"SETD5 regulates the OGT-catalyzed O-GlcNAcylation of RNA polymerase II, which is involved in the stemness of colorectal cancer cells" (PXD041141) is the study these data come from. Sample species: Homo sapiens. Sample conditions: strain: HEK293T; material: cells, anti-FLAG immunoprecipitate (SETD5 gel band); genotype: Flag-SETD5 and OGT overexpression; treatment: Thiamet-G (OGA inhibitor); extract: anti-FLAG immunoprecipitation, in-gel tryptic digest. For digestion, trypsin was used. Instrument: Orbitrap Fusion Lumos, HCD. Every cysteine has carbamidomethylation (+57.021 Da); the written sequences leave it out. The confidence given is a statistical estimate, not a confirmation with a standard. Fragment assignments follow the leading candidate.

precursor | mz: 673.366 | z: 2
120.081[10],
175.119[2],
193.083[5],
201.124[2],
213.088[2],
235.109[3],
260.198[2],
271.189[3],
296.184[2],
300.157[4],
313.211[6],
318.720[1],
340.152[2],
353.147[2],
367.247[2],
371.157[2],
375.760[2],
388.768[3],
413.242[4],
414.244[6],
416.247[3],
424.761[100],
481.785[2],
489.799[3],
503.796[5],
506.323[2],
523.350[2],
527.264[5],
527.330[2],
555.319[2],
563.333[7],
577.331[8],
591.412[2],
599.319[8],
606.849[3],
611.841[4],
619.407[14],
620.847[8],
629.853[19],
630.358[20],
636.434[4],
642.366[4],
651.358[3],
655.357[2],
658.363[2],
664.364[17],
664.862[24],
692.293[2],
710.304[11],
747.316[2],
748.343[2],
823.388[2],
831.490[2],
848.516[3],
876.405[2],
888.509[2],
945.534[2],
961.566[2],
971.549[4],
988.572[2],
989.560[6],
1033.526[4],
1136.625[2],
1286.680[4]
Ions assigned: y2 193.083, y3 340.152, y7 710.304, y8 823.388, y10 1033.526, b2 313.211, b4 523.350, b5 636.434, b6^2 367.247, b7 848.516, b7^2 424.761, b9^2 503.796, b10^2 577.331, b11^2 620.847, y7-H2O 692.293, b2-NH3 296.184, b4-NH3 506.323, b5-NH3 619.407, b7-NH3 831.490, b7-NH3^2 416.247, b8-NH3 888.509, b9-H2O 988.572, b9-NH3 989.560, b10-NH3 1136.625, b11-H2O^2 611.841, p-H2O^2 664.364, p-NH3^2 664.862, PD internal 213.088, FS internal 235.109, PDGT internal 371.157, immonium F 120.081
Putative peptide: RRPLLPDGTFSS
Chance of being right: 0.99
PTMs: none; Chemical formula: C59H96N18O18; Intensity explained: 66%; Bonds covered: 8 of 11; Taxon: Homo sapiens; Neutral mass: 1344.717 Da; Cleavage: one end was not made by the enzyme; Order not shown by the fragments: P3-L4, G8-T9